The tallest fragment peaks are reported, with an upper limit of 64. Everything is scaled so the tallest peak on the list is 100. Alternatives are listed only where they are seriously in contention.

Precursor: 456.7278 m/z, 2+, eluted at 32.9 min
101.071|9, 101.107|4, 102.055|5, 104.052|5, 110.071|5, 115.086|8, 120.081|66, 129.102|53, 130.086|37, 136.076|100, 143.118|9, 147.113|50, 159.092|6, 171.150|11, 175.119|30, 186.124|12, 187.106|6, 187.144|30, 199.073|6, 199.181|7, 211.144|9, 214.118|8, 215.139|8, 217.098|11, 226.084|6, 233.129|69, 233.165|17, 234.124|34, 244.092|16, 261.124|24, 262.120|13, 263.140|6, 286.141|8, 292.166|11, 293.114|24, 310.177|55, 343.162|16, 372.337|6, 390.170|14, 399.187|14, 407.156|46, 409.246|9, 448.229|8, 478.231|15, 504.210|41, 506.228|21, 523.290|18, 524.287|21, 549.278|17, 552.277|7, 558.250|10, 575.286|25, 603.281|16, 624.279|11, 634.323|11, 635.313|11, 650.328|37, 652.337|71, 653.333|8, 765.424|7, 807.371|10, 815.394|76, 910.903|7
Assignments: 101.107 -> imm(K), 102.055 -> imm(E), 129.102 -> y(1)-H2O, 130.086 -> y(1)-NH3, 136.076 -> imm(Y), 147.113 -> y(1), 186.124 -> int. NV-CO, 214.118 -> int. NV, 226.084 -> int. EN-H2O, 233.129 -> a(2), 244.092 -> int. EN, 261.124 -> b(2), 263.140 -> int. VY, 292.166 -> y(2)-H2O, 293.114 -> int. YE, 310.177 -> y(2), 343.162 -> int. ENV, 390.170 -> b(3), 407.156 -> int. YEN, 409.246 -> y(3), 504.210 -> b(4), 506.228 -> int. YENV, 523.290 -> y(4), 575.286 -> a(5), 603.281 -> b(5), 634.323 -> y(5)-H2O, 635.313 -> y(5)-NH3, 652.337 -> y(5), 815.394 -> y(6)
Leading candidate: PYENVYK
Est. probability: 99%
Modifications: none
Calculated mass: 911.4389 Da
Precursor error: +2.4 ppm
Bonds covered: 6 of 6
Measured neutral mass: 911.441 Da
Specificity: one end was not made by the enzyme
Order not fixed by the main ion series: none

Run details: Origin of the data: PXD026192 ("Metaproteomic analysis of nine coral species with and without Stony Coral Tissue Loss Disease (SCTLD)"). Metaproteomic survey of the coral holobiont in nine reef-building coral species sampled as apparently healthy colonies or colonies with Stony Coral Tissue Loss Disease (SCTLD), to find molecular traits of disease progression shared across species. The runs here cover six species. Sample details: organism: Pseudodiploria strigosa; material: coral nubbin (tissue with skeleton). The digest was prepared with trypsin. Measurements were performed with Orbitrap Fusion Lumos as the instrument.